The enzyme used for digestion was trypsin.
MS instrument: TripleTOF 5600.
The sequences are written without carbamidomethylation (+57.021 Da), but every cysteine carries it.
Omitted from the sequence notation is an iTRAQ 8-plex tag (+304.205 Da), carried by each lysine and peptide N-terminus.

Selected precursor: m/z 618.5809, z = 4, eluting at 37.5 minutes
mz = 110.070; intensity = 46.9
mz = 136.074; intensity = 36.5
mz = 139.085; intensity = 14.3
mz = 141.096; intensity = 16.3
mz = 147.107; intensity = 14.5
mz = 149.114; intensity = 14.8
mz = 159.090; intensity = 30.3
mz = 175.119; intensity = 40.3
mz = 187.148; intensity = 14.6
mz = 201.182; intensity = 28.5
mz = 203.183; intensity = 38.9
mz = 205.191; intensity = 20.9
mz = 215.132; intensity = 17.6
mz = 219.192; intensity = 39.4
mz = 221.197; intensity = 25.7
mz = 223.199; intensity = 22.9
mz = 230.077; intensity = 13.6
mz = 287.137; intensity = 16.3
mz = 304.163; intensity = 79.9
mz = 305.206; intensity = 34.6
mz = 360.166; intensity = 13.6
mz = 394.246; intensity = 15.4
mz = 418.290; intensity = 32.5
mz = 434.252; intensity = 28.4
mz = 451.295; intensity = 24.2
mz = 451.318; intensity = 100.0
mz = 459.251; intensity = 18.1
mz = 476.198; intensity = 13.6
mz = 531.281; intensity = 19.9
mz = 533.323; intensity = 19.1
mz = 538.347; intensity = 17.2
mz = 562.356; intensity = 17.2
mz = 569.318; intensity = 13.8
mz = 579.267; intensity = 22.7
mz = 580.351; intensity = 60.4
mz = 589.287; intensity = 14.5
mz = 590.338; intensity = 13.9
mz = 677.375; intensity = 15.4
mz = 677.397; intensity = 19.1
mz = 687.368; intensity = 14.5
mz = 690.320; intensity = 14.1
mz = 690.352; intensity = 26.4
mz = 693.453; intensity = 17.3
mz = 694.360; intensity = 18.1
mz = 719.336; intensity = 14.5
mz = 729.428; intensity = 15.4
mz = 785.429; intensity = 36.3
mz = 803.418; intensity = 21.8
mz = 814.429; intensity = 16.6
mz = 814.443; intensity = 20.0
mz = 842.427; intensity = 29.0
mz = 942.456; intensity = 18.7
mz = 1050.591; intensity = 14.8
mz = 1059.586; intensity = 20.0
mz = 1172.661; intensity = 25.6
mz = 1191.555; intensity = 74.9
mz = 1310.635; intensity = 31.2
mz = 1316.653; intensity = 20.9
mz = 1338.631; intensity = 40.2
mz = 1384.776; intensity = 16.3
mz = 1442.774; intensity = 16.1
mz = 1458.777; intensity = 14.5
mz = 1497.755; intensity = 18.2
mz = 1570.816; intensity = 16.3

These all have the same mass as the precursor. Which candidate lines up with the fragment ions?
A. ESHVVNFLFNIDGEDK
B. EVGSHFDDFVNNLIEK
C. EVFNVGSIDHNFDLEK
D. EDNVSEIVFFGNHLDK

Pick B, EVGSHFDDFVNNLIEK.

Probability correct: 99%
Peak identities:
- immonium H, 110.070
- b1, 434.252
- y1, 451.318
- b2, 533.323
- a3, 562.356
- y2, 580.351
- b3, 590.338
- b4, 677.375
- y3, 693.453
- b5, 814.443
- b8, 1191.555
- a9, 1310.635
- b9, 1338.631